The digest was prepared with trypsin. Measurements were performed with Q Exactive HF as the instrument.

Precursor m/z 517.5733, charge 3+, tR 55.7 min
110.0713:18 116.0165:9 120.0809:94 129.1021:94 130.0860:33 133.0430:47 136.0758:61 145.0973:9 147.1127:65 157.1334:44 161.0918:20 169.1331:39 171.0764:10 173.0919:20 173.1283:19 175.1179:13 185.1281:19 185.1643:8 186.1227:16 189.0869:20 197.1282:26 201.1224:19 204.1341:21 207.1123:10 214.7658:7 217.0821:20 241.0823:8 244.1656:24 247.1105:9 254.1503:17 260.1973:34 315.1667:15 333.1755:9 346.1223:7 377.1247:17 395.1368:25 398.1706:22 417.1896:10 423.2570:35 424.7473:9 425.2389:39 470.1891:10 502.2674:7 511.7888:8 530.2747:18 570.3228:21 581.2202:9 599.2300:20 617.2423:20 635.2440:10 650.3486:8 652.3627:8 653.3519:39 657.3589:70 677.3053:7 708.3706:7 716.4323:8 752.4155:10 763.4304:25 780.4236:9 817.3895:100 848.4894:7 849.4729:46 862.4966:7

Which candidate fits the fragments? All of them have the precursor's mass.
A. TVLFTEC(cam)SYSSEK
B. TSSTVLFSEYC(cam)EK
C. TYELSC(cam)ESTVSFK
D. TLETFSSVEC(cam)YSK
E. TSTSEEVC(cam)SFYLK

Option E: TSTSEEVC(cam)SFYLK.

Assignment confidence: 0.99
Ions assigned: 120.0809 is Imm-F, 129.1021 is y1-H2O, 130.0860 is y1-NH3, 133.0430 is Imm-C(cam), 136.0758 is Imm-Y, 147.1127 is y1, 161.0918 is a2, 171.0764 is b2-H2O, 189.0869 is b2, 260.1973 is y2, 346.1223 is internal-SEE, 377.1247 is internal-C(cam)SF-H2O, 395.1368 is internal-C(cam)SF, 398.1706 is internal-SFY, 423.2570 is y3, 570.3228 is y4, 617.2423 is b6-H2O, 635.2440 is b6, 657.3589 is y5, 817.3895 is y6